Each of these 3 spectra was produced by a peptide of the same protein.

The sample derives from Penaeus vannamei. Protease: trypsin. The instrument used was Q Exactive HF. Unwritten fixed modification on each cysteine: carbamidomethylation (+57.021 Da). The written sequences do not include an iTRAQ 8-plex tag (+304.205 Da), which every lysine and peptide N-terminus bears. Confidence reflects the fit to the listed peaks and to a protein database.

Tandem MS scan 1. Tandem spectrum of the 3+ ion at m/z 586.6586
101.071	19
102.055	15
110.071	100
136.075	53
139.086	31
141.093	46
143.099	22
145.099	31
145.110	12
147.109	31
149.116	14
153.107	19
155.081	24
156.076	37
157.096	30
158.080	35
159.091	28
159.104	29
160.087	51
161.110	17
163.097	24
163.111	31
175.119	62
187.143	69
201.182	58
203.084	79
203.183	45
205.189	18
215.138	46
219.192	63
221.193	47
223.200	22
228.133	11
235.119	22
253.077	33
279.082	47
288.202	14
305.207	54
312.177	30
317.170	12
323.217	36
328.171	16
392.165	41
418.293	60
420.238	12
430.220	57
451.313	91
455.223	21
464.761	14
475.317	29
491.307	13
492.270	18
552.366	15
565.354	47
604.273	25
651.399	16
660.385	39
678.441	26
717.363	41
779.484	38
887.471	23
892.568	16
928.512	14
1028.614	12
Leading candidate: IGPGNQGILYEHR (confidence 0.99)
Assignments: Q immonium 101.07 | E immonium 102.06 | H immonium 110.07 | Y immonium 136.08 | y1 175.12 | y2 312.18 | b1 418.29 | b2 475.32 | y5 717.36 | y7 887.47 | b7 928.51

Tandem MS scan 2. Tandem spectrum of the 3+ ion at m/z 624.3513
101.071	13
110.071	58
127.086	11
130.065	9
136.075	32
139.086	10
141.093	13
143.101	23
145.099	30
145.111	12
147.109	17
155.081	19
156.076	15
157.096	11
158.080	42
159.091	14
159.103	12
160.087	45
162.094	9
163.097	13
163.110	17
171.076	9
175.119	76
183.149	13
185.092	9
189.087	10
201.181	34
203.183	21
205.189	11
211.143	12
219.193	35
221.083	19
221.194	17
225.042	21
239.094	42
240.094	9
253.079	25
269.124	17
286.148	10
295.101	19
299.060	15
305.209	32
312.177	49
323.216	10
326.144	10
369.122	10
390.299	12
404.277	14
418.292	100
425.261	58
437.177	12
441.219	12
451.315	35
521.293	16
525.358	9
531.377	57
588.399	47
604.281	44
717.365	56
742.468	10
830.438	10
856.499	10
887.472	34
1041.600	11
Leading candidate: LIGPGNQGILYEHR (confidence 0.99)
Assignments: Q immonium 101.07 | H immonium 110.07 | int. GP-CO 127.09 | Y immonium 136.08 | int. GP 155.08 | y1 175.12 | int. PGN 269.12 | intact tag 305.21 | y2 312.18 | int. GPGN 326.14 | a1 390.30 | b1 418.29 | y3 441.22 | b2 531.38 | b3 588.40 | y4 604.28 | y5 717.37 | b5 742.47 | y6 830.44 | y7 887.47 | b8 1041.60

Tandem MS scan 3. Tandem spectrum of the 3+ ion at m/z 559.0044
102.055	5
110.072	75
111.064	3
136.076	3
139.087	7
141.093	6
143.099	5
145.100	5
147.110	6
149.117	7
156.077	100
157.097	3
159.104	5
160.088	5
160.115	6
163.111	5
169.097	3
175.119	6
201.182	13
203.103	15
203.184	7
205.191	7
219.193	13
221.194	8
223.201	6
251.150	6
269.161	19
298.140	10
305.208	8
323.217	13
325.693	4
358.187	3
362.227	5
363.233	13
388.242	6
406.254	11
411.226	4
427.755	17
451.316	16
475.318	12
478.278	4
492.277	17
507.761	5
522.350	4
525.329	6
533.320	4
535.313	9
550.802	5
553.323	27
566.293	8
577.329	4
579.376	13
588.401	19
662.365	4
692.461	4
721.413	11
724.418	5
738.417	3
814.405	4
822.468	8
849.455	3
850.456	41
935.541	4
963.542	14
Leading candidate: GLLHEELGAK (confidence 0.99)
Assignments: E immonium 102.06 | H immonium 110.07 | b4²⁺ 363.23 | b5²⁺ 427.76 | y1 451.32 | b2 475.32 | b6²⁺ 492.28 | y2 522.35 | precursor-NH3³⁺ 553.32 | b8²⁺ 577.33 | y3 579.38 | b3 588.40 | y4 692.46

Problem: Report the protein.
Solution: Peroxiredoxin-like 2A (C7M84_009585, A0A3R7M3R6).

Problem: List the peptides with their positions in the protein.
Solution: GLLHEELGAK (91-100), LIGPGNQGILYEHR (164-177), IGPGNQGILYEHR (165-177).

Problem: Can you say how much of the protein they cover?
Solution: The peptides include 24 of the 207 residues of the protein (12%).